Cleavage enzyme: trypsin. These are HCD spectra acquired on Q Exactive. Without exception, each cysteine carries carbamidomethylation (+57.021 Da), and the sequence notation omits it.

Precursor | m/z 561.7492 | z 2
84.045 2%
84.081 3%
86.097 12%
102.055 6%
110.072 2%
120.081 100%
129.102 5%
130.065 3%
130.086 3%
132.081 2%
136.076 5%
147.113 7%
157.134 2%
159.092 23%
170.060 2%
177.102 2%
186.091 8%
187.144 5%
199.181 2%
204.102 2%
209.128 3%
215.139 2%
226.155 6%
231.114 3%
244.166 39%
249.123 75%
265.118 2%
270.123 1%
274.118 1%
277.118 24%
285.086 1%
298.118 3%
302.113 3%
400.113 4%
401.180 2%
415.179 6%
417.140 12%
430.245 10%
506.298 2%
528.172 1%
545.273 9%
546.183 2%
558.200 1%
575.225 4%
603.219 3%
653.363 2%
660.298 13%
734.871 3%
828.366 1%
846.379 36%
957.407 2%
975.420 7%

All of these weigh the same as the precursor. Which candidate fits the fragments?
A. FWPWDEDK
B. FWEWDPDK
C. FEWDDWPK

FEWDDWPK, listed as C.

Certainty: almost certain
Fragment ions: 84.045 E-H2O immonium, 84.081 K-NH3 immonium, 102.055 E immonium, 120.081 F immonium, 129.102 y1-H2O, 130.086 y1-NH3, 147.113 y1, 159.092 W immonium, 226.155 y2-H2O, 244.166 y2, 249.123 a2, 274.118 int WD-CO, 277.118 b2, 302.113 int WD, 415.179 y6-NH3(2+), 417.140 int WDD, 430.245 y3, 545.273 y4, 546.183 int EWDD, 603.219 int WDDW, 660.298 y5, 828.366 y6-H2O, 846.379 y6, 957.407 y7-H2O, 975.420 y7